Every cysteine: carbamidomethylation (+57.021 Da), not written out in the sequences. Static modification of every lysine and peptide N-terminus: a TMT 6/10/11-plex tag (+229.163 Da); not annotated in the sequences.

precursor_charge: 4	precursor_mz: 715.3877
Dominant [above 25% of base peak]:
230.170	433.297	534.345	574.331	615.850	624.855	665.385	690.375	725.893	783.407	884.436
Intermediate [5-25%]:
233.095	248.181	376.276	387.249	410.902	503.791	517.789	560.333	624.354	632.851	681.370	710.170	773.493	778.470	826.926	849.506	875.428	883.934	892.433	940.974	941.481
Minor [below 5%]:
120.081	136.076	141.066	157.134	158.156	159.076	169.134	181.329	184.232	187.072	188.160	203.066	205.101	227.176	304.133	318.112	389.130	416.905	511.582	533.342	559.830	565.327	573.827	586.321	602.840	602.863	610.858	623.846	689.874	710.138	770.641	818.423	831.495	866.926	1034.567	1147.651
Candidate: KADCTITMADSDLLALM[Oxidation]TGK, probability 0.65; or KADCTITM[Oxidation]ADSDLLALMTGK, probability 0.30
Localization is not certain.
Taxon: Mus musculus
Observed mass: 2857.522 Da
Identified fragments (best match): 141.066 internal-TG-H2O; 159.076 internal-TG; 187.072 internal-AD; 203.066 internal-DS; 205.101 internal-TM-CO; 227.176 internal-LL; 230.170 tag ion; 233.095 internal-TM; 304.133 internal-TMA; 318.112 internal-MAD; 376.276 y1; 387.249 b3++; 389.130 internal-ADSD; 433.297 y2; 517.789 b5++; 534.345 y3; 565.327 b6-H2O++; 574.331 b6++; 615.850 b7-H2O++; 624.855 b7++; 690.375 b8++; 725.893 b9++; 773.493 b3; 783.407 b10++; 826.926 b11++; 875.428 b12-H2O++; 884.436 b12++; 940.974 b13++; 941.481 b13++ iso1; 1034.567 b5; 1147.651 b6

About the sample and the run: The sample material stems from Mus musculus. Conditions of this sample: material: liver. Peptides were produced with trypsin as the protease. Measured on Q Exactive HF.